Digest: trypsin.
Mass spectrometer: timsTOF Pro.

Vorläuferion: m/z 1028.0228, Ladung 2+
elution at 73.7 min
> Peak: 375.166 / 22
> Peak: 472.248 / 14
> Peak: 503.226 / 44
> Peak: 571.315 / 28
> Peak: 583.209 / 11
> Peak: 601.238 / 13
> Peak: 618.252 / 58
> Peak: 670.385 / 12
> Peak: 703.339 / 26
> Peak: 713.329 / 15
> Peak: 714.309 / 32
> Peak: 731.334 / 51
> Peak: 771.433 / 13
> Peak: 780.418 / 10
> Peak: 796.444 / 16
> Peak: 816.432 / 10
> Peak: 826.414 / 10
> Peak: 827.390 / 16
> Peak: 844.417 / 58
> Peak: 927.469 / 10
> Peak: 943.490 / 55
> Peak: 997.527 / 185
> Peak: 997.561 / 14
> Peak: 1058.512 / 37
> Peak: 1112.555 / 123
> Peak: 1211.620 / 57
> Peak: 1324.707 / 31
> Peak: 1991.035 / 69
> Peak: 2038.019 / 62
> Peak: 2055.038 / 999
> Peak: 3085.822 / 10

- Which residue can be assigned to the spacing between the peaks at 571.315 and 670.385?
  Gap: 99.070 | Match: valine (V) | Residue mass: 99.068

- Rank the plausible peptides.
  1. M[Oxidation]NLQDLLVDPETVVHSTK (near certain)

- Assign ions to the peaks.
  2055.038: prec | 997.527: y9 | 1112.555: y10 | 618.252: b5 | 844.417: b7 | 1211.620: y11 | 943.490: b8 | 731.334: b6 | 503.226: b4 | 1058.512: b9 | 714.309: b6-NH3 | 1324.707: y12 | 571.315: y5 | 703.339: a6 | 375.166: b3 | 827.390: b7-NH3 | 713.329: b6-H2O | 472.248: y4 | 771.433: y7 | 670.385: y6 | 780.418: b7-CH4SO | 826.414: b7-H2O